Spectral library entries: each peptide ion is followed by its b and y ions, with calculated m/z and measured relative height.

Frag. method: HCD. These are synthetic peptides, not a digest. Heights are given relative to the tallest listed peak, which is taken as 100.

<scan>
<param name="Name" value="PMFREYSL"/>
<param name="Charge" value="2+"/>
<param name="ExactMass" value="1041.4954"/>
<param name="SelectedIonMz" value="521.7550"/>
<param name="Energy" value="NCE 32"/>
<mz_values>132.102 219.134 229.101 266.639 331.160 412.692 456.208 532.270 661.313 667.341 814.409 824.376 911.408 945.450</mz_values>
<intensity_values>20 15 13 2 7 8 7 5 11 8 91 18 15 100</intensity_values>
<ion>"y1" "y2" "b2" "b4(2+)" "b5(2+)" "b6(2+)" "b7(2+)" "b4" "b5" "y5" "y6" "b6" "b7" "y7"</ion>
</scan>

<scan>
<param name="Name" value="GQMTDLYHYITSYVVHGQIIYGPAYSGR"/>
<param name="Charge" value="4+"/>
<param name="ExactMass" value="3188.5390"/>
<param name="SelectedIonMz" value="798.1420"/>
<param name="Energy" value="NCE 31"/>
<mz_values>175.119 186.087 317.128 319.172 325.666 354.177 482.236 553.273 650.326 707.347 709.862 794.406 808.931 870.410 924.798 933.979 954.951 958.480 983.495 984.502 1002.160 1041.044 1047.491 1096.579 1104.033 1122.576 1160.575 1191.105 1224.637 1272.637 1281.659 1418.718 1517.786</mz_values>
<intensity_values>7 100 8 15 41 8 28 22 45 74 27 11 7 76 7 5 14 21 46 38 15 17 21 17 19 25 8 15 14 6 45 17 6</intensity_values>
<ion>"y1" "b2" "b3" "y3" "y6(2+)" "y7(2+)" "y4" "y5" "y6" "y7" "y13(2+)" "y21(3+)" "y15(2+)" "y8" "y24(3+)" "y17(2+)" "b16(2+)" "y25(3+)" "y9" "y18(2+)" "y26(3+)" "y19(2+)" "b18(2+)" "y10" "b19(2+)" "y20(2+)" "b20(2+)" "y21(2+)" "y11" "y22(2+)" "y12" "y13" "y14"</ion>
</scan>

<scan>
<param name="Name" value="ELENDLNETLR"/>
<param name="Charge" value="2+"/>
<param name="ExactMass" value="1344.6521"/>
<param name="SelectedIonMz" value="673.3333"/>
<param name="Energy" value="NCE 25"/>
<mz_values>175.119 243.134 288.203 372.177 389.251 486.219 487.749 518.293 552.270 601.246 608.812 632.336 714.330 745.420 860.447 974.490 1103.533</mz_values>
<intensity_values>24 38 18 11 38 3 8 39 12 6 8 100 2 58 48 76 66</intensity_values>
<ion>"y1" "b2" "y2" "b3" "y3" "b4" "y8(2+)" "y4" "y9(2+)" "b5" "y10(2+)" "y5" "b6" "y6" "y7" "y8" "y9"</ion>
</scan>

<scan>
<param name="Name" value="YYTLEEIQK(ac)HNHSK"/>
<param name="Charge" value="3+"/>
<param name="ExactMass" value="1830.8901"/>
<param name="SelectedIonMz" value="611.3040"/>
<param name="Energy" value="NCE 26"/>
<mz_values>234.145 327.134 428.182 485.247 517.281 581.802 622.306 646.323 702.865 753.389 792.411 834.921 920.470 1033.554</mz_values>
<intensity_values>2 10 3 2 2 4 2 16 16 100 2 19 3 1</intensity_values>
<ion>"y2" "b2" "b3" "y4" "y8(2+)" "y9(2+)" "y5" "y10(2+)" "y11(2+)" "y12(2+)" "y6" "y13(2+)" "y7" "y8"</ion>
</scan>

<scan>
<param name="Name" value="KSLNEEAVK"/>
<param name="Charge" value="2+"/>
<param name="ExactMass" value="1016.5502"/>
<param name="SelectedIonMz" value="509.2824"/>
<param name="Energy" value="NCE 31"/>
<mz_values>147.113 216.134 246.181 317.218 329.218 351.177 386.695 445.235 446.261 572.304 575.304 689.346 701.346 772.384 802.430 871.452 889.463</mz_values>
<intensity_values>69 15 10 14 3 2 3 3 5 3 7 19 10 27 31 32 100</intensity_values>
<ion>"y1" "b2" "y2" "y3" "b3" "b6(2+)" "b7(2+)" "y8(2+)" "y4" "b5" "y5" "y6" "b6" "b7" "y7" "b8" "y8"</ion>
</scan>